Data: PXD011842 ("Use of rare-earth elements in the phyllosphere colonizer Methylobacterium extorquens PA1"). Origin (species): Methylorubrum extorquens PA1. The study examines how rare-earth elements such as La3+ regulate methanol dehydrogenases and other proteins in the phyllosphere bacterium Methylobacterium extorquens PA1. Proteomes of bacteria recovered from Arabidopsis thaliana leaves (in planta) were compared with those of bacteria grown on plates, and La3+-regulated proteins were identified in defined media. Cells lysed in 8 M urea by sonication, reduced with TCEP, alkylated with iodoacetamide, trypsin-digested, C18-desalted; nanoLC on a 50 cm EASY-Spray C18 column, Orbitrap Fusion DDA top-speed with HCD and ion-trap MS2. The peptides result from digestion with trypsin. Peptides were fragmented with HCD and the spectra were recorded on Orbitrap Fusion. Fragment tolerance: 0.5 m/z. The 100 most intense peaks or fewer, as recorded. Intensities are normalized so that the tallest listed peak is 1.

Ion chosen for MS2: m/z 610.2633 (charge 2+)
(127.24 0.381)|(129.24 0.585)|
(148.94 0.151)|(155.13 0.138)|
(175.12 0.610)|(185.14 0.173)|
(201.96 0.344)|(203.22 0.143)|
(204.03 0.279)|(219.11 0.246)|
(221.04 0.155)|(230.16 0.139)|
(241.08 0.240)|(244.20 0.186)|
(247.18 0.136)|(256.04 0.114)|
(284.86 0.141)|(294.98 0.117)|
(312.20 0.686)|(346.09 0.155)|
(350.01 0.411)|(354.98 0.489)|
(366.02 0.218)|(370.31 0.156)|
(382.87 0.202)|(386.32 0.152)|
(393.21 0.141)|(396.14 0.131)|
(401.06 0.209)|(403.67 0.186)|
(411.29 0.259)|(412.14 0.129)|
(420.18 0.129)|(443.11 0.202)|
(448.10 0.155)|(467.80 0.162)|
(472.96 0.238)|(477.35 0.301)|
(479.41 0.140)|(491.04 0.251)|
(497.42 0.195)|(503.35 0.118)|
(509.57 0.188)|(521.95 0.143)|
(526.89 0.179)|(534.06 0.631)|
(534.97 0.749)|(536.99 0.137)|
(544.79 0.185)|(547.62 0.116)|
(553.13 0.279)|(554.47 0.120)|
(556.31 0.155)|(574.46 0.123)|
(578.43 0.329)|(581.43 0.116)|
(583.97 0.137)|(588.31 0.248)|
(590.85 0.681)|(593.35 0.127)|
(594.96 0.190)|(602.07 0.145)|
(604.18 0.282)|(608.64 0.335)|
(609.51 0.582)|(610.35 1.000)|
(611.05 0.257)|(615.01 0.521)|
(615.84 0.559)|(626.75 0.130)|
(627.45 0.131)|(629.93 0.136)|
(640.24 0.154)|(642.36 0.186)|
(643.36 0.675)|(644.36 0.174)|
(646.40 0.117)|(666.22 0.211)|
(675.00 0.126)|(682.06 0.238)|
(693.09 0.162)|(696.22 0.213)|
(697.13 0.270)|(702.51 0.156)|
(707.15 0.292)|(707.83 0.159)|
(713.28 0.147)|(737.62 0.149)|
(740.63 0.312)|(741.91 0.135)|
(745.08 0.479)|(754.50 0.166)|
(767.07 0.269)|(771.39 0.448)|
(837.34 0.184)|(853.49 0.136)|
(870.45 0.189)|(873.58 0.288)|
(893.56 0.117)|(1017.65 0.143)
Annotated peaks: y1 or a2 at 175.12 | b2-H2O at 185.14 | b2 at 203.22 | y2 at 312.20 | b3 at 350.01 | y6^2 at 386.32 | y4 at 556.31 | y5 at 643.36 | y5 13C at 644.36 | y6 at 771.39 | y7 at 870.45
Best candidate: AMM[Oxidation]VQSEDHR
Estimated confidence: medium, 65%
Not ruled out: AM[Oxidation]MVQSEDHR (very low, 35%)
Precursor neutral mass: 1218.512 Da